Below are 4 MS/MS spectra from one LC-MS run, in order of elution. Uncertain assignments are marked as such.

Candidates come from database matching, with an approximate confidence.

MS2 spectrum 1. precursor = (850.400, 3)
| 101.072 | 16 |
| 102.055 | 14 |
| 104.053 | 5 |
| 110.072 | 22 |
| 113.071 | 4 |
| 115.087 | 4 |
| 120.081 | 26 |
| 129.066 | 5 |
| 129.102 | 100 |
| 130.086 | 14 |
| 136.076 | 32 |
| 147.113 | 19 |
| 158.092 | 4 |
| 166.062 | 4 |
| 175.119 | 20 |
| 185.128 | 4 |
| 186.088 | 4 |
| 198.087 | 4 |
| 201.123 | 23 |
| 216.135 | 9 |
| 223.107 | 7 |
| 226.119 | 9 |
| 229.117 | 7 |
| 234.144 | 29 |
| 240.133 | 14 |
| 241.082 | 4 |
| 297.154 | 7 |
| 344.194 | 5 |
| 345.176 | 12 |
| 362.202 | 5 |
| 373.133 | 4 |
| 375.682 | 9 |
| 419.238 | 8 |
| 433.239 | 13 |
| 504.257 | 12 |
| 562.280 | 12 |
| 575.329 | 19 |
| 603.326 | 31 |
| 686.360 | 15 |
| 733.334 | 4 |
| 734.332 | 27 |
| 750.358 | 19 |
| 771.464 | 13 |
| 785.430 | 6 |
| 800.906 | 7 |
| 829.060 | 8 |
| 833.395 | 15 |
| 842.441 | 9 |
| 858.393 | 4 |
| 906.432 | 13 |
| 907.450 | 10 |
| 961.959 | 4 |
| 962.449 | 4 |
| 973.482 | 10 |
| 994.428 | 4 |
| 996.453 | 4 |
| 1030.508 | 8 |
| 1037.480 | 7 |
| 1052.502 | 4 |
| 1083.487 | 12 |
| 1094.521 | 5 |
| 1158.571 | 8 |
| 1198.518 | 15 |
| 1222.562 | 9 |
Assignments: 129.102: y(1)-H2O | 136.076: immonium Y | 234.144: y(2) | 734.332: y(7) | 110.072: immonium H | 147.113: y(1) | 101.072: immonium Q | 833.395: y(8) | 1198.518: y(11) | 102.055: immonium E | 130.086: y(1)-NH3 | 433.239: y(4) | 345.176: y(3)-NH3 | 562.280: y(5) | 1083.487: y(10) | 907.450: b(8) | 216.135: y(2)-H2O | 104.053: immonium M | 344.194: y(3)-H2O | 362.202: y(3) | 996.453: y(9) | 373.133: int GDEA
Candidates, best first:
- [Acetyl]-RHQGVMVGMGQKDSYVGDEAQSK	99%
Molecular formula: C105H169N33O37S2
Matched intensity: 50%
Order not fixed by the main ion series: R1-G8, M9-K12, G17-D18

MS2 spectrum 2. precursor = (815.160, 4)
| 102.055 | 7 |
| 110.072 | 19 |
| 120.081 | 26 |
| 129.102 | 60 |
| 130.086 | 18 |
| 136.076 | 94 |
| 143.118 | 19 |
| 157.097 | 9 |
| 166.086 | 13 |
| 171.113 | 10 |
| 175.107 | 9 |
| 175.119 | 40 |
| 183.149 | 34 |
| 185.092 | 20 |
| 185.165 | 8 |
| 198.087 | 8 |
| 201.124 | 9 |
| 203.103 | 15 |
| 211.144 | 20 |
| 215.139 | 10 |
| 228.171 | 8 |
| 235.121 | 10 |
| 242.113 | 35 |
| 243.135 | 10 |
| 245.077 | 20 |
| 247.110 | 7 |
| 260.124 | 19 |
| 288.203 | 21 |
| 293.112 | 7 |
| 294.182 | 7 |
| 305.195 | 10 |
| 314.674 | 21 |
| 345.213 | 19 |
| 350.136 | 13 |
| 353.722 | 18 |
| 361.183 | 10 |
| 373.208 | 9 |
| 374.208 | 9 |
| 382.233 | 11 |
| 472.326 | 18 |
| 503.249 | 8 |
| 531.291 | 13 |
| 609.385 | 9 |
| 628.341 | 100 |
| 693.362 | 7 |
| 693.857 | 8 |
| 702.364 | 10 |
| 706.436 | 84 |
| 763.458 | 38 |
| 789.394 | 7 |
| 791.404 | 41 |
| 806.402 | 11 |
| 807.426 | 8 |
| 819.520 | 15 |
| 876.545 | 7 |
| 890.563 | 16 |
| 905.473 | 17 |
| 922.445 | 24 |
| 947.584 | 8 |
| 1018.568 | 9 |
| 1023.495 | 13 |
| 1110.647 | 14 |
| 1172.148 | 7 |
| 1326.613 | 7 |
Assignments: 628.341: y(6) | 136.076: immonium Y | 791.404: y(7) | 175.119: y(1) | 242.113: int GTT-H2O | 922.445: y(8) | 314.674: y(6)²⁺ | 260.124: int GTT | 531.291: y(5) | 1023.495: y(9) | 361.183: y(3) | 503.249: y(9)-H2O²⁺
Candidates, best first:
- KC[Carbamidomethyl]DIDIRKDLYANNVLSGGTTMYPGIADR picked at isotope +1	85%
Molecular formula: C139H226N40O46S2
Matched intensity: 35%
Order not fixed by the main ion series: K1-T20, G25-I26, A27-D28

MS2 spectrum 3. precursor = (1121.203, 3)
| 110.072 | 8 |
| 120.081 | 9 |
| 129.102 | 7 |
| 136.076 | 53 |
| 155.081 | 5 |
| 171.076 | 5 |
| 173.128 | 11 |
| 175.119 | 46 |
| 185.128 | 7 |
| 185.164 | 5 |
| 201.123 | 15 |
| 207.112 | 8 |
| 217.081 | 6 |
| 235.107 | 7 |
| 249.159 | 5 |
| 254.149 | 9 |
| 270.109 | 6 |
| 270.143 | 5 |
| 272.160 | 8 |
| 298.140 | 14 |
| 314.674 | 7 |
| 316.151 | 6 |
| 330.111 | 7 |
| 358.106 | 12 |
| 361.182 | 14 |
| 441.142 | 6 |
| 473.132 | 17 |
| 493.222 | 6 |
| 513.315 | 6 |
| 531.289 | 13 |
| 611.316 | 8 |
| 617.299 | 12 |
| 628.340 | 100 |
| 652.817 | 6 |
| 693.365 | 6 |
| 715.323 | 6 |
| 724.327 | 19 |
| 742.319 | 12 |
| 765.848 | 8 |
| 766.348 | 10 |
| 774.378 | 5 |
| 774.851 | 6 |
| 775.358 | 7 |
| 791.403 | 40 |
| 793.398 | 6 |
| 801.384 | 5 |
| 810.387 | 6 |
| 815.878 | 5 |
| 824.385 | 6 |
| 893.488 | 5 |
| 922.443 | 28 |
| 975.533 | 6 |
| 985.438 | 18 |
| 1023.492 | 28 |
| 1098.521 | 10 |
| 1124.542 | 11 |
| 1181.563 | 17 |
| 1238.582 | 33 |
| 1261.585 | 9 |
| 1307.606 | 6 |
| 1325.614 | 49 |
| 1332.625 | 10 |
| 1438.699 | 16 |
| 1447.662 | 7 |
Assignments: 628.340: y(6) | 136.076: immonium Y | 1325.614: y(13) | 175.119: y(1) | 791.403: y(7) | 1238.582: y(12) | 1023.492: y(9) | 922.443: y(8) | 1181.563: y(11) | 1438.699: y(14) | 201.123: int TV | 361.182: y(3) | 298.140: int N[Deamidated]TV-H2O | 531.289: y(5) | 173.128: int TV-CO | 1124.542: y(10) | 611.316: y(6)-NH3 | 207.112: int YA-CO | 314.674: y(6)²⁺ | 235.107: int YA | 185.128: int IA | 1307.606: y(13)-H2O | 316.151: int N[Deamidated]TV | 513.315: int DIRK | 217.081: int N[Deamidated]T | 155.081: int PG | 774.378: y(7)-NH3
Candidates, best first:
- MKC[Carbamidomethyl]DVDIRKDLYAN[Deamidated]TVLSGGTTMYPGIADR	70%
- MKC[Carbamidomethyl]DVDIRKDLYANTVLSGGTTMYPGIADR picked at isotope +1	20%
Deamidation and a 13C precursor both add about 1 Da.

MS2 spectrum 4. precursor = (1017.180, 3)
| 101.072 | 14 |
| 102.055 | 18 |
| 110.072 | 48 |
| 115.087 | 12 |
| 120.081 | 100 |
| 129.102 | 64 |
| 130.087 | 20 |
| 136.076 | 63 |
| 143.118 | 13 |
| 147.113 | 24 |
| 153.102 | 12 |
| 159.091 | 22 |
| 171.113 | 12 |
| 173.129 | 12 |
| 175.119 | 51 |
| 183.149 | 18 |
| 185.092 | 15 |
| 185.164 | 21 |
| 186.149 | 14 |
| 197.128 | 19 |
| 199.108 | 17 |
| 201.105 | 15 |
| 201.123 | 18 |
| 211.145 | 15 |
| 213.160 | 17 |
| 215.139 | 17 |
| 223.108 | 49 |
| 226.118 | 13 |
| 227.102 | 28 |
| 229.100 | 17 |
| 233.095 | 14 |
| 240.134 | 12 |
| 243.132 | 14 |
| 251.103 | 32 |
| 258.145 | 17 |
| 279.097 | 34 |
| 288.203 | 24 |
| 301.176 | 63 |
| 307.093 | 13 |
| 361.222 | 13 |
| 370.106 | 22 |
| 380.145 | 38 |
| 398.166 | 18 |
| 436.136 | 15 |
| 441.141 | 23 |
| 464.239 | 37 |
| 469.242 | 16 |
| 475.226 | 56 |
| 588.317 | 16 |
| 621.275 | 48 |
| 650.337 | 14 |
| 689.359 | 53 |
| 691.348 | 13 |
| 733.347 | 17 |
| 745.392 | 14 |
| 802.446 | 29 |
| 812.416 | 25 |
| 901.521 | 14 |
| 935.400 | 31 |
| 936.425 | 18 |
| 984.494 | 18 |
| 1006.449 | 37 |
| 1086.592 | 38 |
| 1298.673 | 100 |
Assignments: 1298.673: y(12) | 136.076: immonium Y | 475.226: y(4) | 689.359: y(6) | 175.119: y(1) | 1086.592: y(10) | 380.145: int SYE | 802.446: y(7) | 102.055: immonium E | 398.166: int PDGQ | 229.100: b(2)-H2O | 588.317: y(5) | 901.521: y(8) | 101.072: immonium Q
Candidates, best first:
- M[Oxidation]VRAAASSSPERSYELPDGQVITIGNER	90%
Molecular formula: C127H209N39O46S
Matched intensity: 30%
Protein match: Beta-actin-like protein 2 (ACTBL2, Q562R1)
Organism: Homo sapiens
Order not fixed by the main ion series: M1-L16, P17-D18, G19-Q20, G25-E27

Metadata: This sample is of Homo sapiens origin. The fragmentation method was HCD.